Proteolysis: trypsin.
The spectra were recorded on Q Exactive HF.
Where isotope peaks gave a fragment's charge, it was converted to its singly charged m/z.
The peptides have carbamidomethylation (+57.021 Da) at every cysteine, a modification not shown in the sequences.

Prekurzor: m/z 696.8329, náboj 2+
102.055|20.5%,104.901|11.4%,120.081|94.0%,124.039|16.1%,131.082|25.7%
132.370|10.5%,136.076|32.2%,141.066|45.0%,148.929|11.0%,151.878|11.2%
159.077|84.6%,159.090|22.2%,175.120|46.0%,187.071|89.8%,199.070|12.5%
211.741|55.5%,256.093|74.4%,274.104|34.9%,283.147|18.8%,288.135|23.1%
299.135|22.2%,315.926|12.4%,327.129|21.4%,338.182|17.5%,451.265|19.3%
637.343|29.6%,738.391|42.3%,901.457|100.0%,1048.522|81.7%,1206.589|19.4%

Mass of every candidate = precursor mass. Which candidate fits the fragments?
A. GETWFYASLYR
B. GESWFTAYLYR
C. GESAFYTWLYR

C
Matched b and y ions: 5 for A, 6 for B and 10 for C.

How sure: confident, 99%
Fragment matches:
| m/z | ion |
|---|---|
| 901.457 | y6 |
| 120.081 | F immonium |
| 187.071 | b2 |
| 159.077 | a2 |
| 1048.522 | y7 |
| 256.093 | b3-H2O |
| 175.120 | y1 |
| 738.391 | y5 |
| 274.104 | b3 |
| 136.076 | Y immonium |
| 637.343 | y4 |
| 288.135 | internal-TW |
| 159.090 | W immonium |
| 327.129 | b4-H2O |
| 102.055 | E immonium |
| 1206.589 | y9 |
| 451.265 | y3 |
| 338.182 | y2 |